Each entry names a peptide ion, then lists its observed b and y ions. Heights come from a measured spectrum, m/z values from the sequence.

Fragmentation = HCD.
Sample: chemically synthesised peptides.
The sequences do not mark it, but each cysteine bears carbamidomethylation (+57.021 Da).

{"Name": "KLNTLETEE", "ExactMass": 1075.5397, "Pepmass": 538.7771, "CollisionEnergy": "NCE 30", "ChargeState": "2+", "peaks": [[148.060, 100, "y1"], [242.186, 4, "b2"], [277.103, 19, "y2"], [285.684, 1, "b5^2+"], [350.205, 3, "b6^2+"], [356.229, 10, "b3"], [378.151, 26, "y3"], [400.729, 5, "b7^2+"], [457.277, 8, "b4"], [465.251, 2, "b8^2+"], [507.193, 10, "y4"], [570.361, 31, "b5"], [620.277, 4, "y5"], [699.404, 58, "b6"], [800.451, 49, "b7"], [929.494, 68, "b8"]]}

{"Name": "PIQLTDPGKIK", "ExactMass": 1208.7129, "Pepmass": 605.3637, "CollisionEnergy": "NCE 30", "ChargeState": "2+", "peaks": [[147.113, 16, "y1"], [211.144, 30, "b2"], [260.197, 8, "y2"], [339.203, 44, "b3"], [452.287, 12, "b4"], [500.295, 12, "y9^2+"], [542.366, 100, "y5"], [556.837, 11, "y10^2+"], [657.393, 9, "y6"], [668.361, 28, "b6"], [758.441, 25, "y7"], [822.436, 3, "b8"], [871.525, 34, "y8"], [999.583, 45, "y9"], [1112.667, 8, "y10"]]}

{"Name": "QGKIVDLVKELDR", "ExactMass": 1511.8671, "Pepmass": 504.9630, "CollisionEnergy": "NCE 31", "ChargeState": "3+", "peaks": [[175.119, 41, "y1"], [330.687, 53, "y5^2+"], [380.222, 18, "y6^2+"], [403.230, 24, "y3"], [436.764, 47, "y7^2+"], [494.277, 18, "y8^2+"], [532.273, 82, "y4"], [543.811, 29, "y9^2+"], [600.353, 29, "y10^2+"], [641.362, 6, "b6"], [660.367, 100, "y5"], [664.401, 12, "y11^2+"], [692.912, 18, "y12^2+"], [754.446, 12, "b7"], [759.436, 18, "y6"]]}

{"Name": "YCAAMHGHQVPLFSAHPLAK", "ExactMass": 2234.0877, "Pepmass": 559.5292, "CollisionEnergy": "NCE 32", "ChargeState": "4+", "peaks": [[147.113, 22, "y1"], [214.647, 3, "y4^2+"], [218.150, 22, "y2"], [283.176, 9, "y5^2+"], [318.695, 4, "y6^2+"], [324.101, 47, "b2"], [331.234, 8, "y3"], [352.809, 5, "b9^3+"], [360.878, 3, "y10^3+"], [362.211, 7, "y7^2+"], [385.832, 4, "b10^3+"], [395.138, 8, "b3"], [428.287, 100, "y4"], [435.745, 18, "y8^2+"], [464.681, 7, "b8^2+"], [492.287, 6, "y9^2+"], [528.711, 60, "b9^2+"], [540.814, 94, "y10^2+"], [565.346, 24, "y5"], [578.245, 55, "b10^2+"], [590.348, 7, "y11^2+"], [603.277, 8, "b16^3+"], [614.326, 6, "y17^3+"], [626.771, 11, "b11^2+"], [636.383, 21, "y6"], [638.005, 15, "y18^3+"], [683.313, 15, "b12^2+"], [691.349, 10, "y19^3+"], [723.415, 72, "y7"], [751.417, 4, "y14^2+"], [756.847, 3, "b13^2+"], [819.947, 5, "y15^2+"], [870.483, 84, "y8"], [885.467, 3, "y16^2+"], [920.986, 4, "y17^2+"], [928.355, 8, "b8"], [983.567, 23, "y9"], [1056.414, 4, "b9"], [1080.620, 77, "y10"], [1155.482, 11, "b10"], [1179.688, 3, "y11"]]}

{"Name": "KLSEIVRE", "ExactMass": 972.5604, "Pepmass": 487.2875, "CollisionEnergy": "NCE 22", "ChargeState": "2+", "peaks": [[242.186, 18, "b2"], [304.162, 4, "y2"], [329.218, 3, "b3"], [403.230, 7, "y3"], [413.761, 10, "b7^2+"], [458.261, 3, "b4"], [516.314, 8, "y4"], [571.345, 4, "b5"], [645.357, 7, "y5"], [670.413, 4, "b6"], [732.389, 100, "y6"], [845.473, 72, "y7"]]}

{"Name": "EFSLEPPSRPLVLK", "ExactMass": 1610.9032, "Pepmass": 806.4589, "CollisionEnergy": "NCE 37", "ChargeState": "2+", "peaks": [[147.113, 7, "y1"], [260.197, 5, "y2"], [277.118, 9, "b2"], [364.150, 14, "b3"], [455.298, 2, "y8^2+"], [477.234, 1, "b4"], [503.824, 16, "y9^2+"], [569.402, 2, "y5"], [812.535, 2, "y7"], [909.588, 14, "y8"], [1006.641, 100, "y9"], [1135.683, 11, "y10"], [1248.767, 3, "y11"], [1335.799, 5, "y12"]]}

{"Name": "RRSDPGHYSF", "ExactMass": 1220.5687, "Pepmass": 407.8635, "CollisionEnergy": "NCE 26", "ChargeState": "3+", "peaks": [[166.086, 17, "y1"], [253.118, 21, "y2"], [258.138, 91, "b4^2+"], [335.175, 3, "b6^2+"], [403.704, 100, "b7^2+"], [416.182, 2, "y3"], [485.236, 24, "b8^2+"], [515.268, 14, "b4"], [528.752, 11, "b9^2+"], [553.241, 1, "y4"], [707.315, 19, "y6"]]}

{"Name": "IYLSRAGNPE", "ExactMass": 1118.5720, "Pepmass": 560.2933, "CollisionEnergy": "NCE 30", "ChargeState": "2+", "peaks": [[148.060, 44, "y1"], [245.113, 99, "y2"], [277.155, 38, "b2"], [359.156, 4, "y3"], [422.220, 5, "y8^2+"], [486.767, 3, "b9^2+"], [643.316, 4, "y6"], [730.348, 38, "y7"], [761.430, 6, "b7"], [843.432, 100, "y8"], [875.473, 61, "b8"], [1006.495, 27, "y9"]]}

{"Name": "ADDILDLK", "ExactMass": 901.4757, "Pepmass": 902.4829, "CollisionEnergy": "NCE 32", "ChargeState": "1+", "peaks": [[147.113, 10, "y1"], [187.071, 10, "b2"], [260.197, 56, "y2"], [302.098, 47, "b3"], [375.224, 73, "y3"], [415.182, 62, "b4"], [488.308, 53, "y4"], [528.266, 25, "b5"], [601.392, 40, "y5"], [643.293, 100, "b6"], [716.419, 48, "y6"], [756.377, 34, "b7"]]}

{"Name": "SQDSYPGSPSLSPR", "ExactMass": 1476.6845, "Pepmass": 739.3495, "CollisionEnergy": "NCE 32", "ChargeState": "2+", "peaks": [[216.098, 15, "b2"], [272.172, 3, "y2"], [331.125, 9, "b3"], [359.204, 3, "y3"], [418.157, 6, "b4"], [449.243, 4, "y9^2+"], [530.775, 1, "y10^2+"], [581.220, 2, "b5"], [656.373, 11, "y6"], [743.405, 2, "y7"], [800.426, 6, "y8"], [897.479, 100, "y9"], [1060.542, 7, "y10"], [1147.574, 6, "y11"], [1262.601, 9, "y12"]]}

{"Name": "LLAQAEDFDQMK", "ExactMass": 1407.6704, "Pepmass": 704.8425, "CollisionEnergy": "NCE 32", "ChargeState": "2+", "peaks": [[147.113, 13, "y1"], [227.175, 71, "b2"], [278.153, 10, "y2"], [298.213, 15, "b3"], [406.212, 15, "y3"], [426.271, 5, "b4"], [497.308, 3, "b5"], [521.239, 18, "y4"], [556.240, 2, "y9^2+"], [591.758, 1, "y10^2+"], [626.351, 2, "b6"], [668.307, 29, "y5"], [783.334, 33, "y6"], [912.377, 41, "y7"], [983.414, 100, "y8"], [1111.472, 19, "y9"], [1182.510, 73, "y10"], [1295.594, 5, "y11"]]}

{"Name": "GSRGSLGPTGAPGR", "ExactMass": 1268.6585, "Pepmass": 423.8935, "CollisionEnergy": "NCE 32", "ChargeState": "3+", "peaks": [[165.100, 15, "y3^2+"], [175.119, 12, "y1"], [200.619, 1, "y4^2+"], [232.140, 5, "y2"], [301.162, 4, "b3"], [308.164, 1, "b7^2+"], [328.180, 10, "y7^2+"], [329.193, 57, "y3"], [356.690, 2, "y8^2+"], [358.183, 2, "b4"], [400.230, 15, "y4"], [407.214, 2, "b9^2+"], [435.725, 1, "b10^2+"], [445.215, 14, "b5"], [457.252, 78, "y5"], [558.299, 78, "y6"], [615.321, 100, "b7"], [655.352, 8, "y7"], [712.374, 3, "y8"], [870.443, 3, "b10"]]}